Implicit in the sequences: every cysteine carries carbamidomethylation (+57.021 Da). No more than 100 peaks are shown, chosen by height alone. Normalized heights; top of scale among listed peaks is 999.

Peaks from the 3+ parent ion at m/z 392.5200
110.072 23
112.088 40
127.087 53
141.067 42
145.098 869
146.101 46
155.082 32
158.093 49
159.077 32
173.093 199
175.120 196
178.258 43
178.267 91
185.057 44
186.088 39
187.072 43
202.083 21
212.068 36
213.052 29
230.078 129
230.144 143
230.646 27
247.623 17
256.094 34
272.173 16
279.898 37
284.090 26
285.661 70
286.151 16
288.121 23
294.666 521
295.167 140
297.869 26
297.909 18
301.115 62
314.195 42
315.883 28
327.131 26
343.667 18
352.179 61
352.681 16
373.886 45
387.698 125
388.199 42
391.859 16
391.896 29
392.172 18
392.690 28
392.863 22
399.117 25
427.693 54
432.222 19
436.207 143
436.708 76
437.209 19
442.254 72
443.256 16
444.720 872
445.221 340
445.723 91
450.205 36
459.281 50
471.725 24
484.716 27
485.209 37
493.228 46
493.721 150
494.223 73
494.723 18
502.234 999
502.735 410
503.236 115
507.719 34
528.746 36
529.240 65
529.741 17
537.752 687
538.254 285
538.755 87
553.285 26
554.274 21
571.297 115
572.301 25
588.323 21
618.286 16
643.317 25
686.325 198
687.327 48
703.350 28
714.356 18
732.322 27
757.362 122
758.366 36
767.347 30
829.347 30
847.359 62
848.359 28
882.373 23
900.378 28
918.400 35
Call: TADNADEQRR
Estimated probability: 99%
Modifications: none
Chemical formula: C44H74N18O20
Error: +4.7 ppm
Explained intensity: 86%
Bonds covered: 8 of 9
Protein: 2-oxoglutarate dehydrogenase E1 component (sucA, Q2K3F2)
Protein's organism: Rhizobium etli
Observed mass: 1174.538 Da
Fragment assignments: 112.09 immonium R-NH3, 145.10 a2, 146.10 a2 isotope, 155.08 b2-H2O, 158.09 y1-NH3, 159.08 int(AD-CO), 173.09 b2, 175.12 y1, 186.09 int(NA), 187.07 int(AD), 202.08 int(DN-CO), 230.08 int(DN), 230.14 y3++, 230.65 y3++ isotope, 285.66 y4-H2O++, 286.15 y4-NH3++, 288.12 b3, 294.67 y4++, 295.17 y4++ isotope, 301.12 int(ADN), 314.20 y2-NH3, 343.67 y5-NH3++, 352.18 y5++, 352.68 y5++ isotope, 387.70 y6++, 388.20 y6++ isotope, 436.21 y7-NH3++, 436.71 y7-NH3++ isotope, 437.21 y7-NH3++ 2nd isotope, 442.25 y3-NH3, 443.26 y3-NH3 isotope, 444.72 y7++, 445.22 y7++ isotope, 445.72 y7++ 2nd isotope, 459.28 y3, 493.23 y8-H2O++, 493.72 y8-NH3++, 494.22 y8-NH3++ isotope, 494.72 y8-NH3++ 2nd isotope, 502.23 y8++, 502.74 y8++ isotope, 503.24 y8++ 2nd isotope, 528.75 y9-H2O++, 529.24 y9-NH3++, 529.74 y9-NH3++ isotope, 537.75 y9++, 538.25 y9++ isotope, 538.76 y9++ 2nd isotope, 571.30 y4-NH3, 572.30 y4-NH3 isotope, 588.32 y4, 686.33 y5-NH3, 687.33 y5-NH3 isotope, 703.35 y5, 757.36 y6-NH3, 758.37 y6-NH3 isotope

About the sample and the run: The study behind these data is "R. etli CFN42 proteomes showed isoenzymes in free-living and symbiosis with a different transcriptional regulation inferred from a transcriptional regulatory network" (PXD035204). Sample: Rhizobium etli CFN 42. Digestion enzyme: trypsin. The instrument in this experiment was LTQ; ions were fragmented by HCD.